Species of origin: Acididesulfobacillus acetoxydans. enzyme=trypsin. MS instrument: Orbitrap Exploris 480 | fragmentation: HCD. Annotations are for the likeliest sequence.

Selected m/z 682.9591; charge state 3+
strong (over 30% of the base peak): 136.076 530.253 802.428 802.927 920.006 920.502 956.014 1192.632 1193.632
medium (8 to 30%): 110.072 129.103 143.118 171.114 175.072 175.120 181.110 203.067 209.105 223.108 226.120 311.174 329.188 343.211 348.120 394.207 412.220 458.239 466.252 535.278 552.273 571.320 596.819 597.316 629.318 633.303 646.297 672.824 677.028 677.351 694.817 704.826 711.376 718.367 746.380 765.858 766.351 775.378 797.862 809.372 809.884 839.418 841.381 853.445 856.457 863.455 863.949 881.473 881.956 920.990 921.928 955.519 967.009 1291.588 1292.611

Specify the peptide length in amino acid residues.
The peptide is 17 residues long.

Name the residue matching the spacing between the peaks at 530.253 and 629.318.
Between the peaks lies a gap of 99.065, matching valine (V), for which the residue mass is 99.068.

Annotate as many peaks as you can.
110.072 → H immonium
136.076 → Y immonium
175.072 → a2
175.120 → y1
203.067 → b2
348.120 → b3-H2O
466.252 → y4-CH4SO
530.253 → y4
629.318 → y5
672.824 → y11-CH4SO^2+
704.826 → y11^2+
765.858 → y13-CH4SO^2+
797.862 → y13^2+
809.372 → y14-CH4SO^2+
839.418 → y7-NH3
841.381 → y14^2+
856.457 → y7

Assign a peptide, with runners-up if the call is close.
DSYSGEEEM(ox)FNLVHAM(ox)R - very high, 99%
Apparently also in the isolation window: TRIHDTEHWDPPATGAGIGM(ox)IDAPR, 4+, precursor 683.33. Ions: y3 343.211, y4 458.239, y5 571.320, y7 775.378, b10 1291.588